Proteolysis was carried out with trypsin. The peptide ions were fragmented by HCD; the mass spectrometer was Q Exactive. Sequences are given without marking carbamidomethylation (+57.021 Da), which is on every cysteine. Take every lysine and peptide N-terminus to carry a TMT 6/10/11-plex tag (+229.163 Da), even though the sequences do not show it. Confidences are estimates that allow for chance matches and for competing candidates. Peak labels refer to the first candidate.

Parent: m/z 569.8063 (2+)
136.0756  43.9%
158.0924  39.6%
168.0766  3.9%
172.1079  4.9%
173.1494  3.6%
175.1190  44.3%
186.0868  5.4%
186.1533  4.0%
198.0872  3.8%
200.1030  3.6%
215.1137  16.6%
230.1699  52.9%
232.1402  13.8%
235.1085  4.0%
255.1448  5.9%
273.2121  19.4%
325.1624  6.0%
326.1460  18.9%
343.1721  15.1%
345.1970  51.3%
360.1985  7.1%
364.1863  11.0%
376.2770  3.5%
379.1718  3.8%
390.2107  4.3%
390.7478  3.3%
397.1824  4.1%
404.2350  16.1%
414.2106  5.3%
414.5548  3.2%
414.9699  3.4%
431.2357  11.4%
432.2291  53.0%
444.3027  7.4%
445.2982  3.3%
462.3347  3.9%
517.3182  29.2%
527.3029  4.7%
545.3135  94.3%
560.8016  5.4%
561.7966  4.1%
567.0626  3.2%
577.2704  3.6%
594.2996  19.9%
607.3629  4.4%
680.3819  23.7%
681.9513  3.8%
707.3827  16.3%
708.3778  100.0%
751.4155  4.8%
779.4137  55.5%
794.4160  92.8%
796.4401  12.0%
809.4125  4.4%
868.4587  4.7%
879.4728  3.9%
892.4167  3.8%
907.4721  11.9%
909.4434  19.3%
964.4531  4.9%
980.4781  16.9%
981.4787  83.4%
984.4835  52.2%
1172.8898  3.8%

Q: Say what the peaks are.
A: 175.1190 (y1), 232.1402 (y2), 360.1985 (y3), 431.2357 (y4), 594.2996 (y5), 707.3827 (y6), 794.4160 (y7), 345.1970 (b1), 432.2291 (b2), 545.3135 (b3), 708.3778 (b4), 779.4137 (b5), 907.4721 (b6), 158.0924 (y1-NH3), 215.1137 (y2-NH3), 343.1721 (y3-NH3), 577.2704 (y5-NH3), 527.3029 (b3-H2O), 404.2350 (a2), 517.3182 (a3), 680.3819 (a4), 751.4155 (a5), 879.4728 (a6), 560.8016 (precursor-H2O²⁺), 172.1079 (AQ-CO internal), 186.0868 (QG internal), 200.1030 (AQ internal), 235.1085 (YA internal), 364.1863 (SLY internal), 136.0756 (immonium Y), 230.1699 (cleaved tag)

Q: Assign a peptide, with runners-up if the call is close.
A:
* DSLYAQGR, probability 99%

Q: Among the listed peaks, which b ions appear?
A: b1, b2, b3, b4, b5 and b6.

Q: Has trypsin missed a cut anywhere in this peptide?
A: It has none.

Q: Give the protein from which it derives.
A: Ribosomal protein eL42-like (RPL36AL, Q969Q0), residues 31 to 38.

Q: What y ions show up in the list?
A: y1, y2, y3, y4, y5, y6 and y7.